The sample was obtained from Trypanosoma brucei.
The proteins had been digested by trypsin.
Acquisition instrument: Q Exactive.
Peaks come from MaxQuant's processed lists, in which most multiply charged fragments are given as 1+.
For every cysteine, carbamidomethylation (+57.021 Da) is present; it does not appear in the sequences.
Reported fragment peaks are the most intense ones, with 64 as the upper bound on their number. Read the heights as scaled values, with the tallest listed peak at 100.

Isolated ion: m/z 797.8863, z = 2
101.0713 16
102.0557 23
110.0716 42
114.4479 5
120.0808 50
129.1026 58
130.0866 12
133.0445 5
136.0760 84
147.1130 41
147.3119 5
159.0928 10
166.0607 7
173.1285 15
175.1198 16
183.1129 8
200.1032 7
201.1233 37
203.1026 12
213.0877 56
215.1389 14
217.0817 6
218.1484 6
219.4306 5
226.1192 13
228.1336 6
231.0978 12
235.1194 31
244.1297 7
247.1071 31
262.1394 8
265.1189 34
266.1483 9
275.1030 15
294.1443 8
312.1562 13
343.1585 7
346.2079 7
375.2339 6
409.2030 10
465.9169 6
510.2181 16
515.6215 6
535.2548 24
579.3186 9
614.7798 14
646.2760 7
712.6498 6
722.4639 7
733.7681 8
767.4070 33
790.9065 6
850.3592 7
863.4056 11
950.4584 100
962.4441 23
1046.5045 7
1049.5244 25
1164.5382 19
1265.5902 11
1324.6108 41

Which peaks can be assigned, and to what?
101.0713  imm(Q)
102.0557  a1+
129.1026  y1-H2O+
130.0866  y1-NH3+
147.1130  y1+
203.1026  a2+
213.0877  b2-H2O+
231.0978  b2+
244.1297  y2-H2O+
262.1394  y2+
312.1562  b3-H2O+
535.2548  y4+
646.2760  y5-NH3+
950.4584  y8+
1049.5244  y9+
1164.5382  y10+
1265.5902  y11+

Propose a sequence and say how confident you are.
ETVTDVSSIQCLS[+27.9949]K (probable)

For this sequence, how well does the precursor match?
Computed m/z 797.8851, giving +1.5 ppm error.

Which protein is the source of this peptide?
Elongation factor 2 (Tb10.70.2650, Q38BE4), residues 568 to 581.

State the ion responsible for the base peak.
The peak at m/z 950.4584 is the ion y8+, which here means the last 8 residues (SSIQCLSK), charge 1+.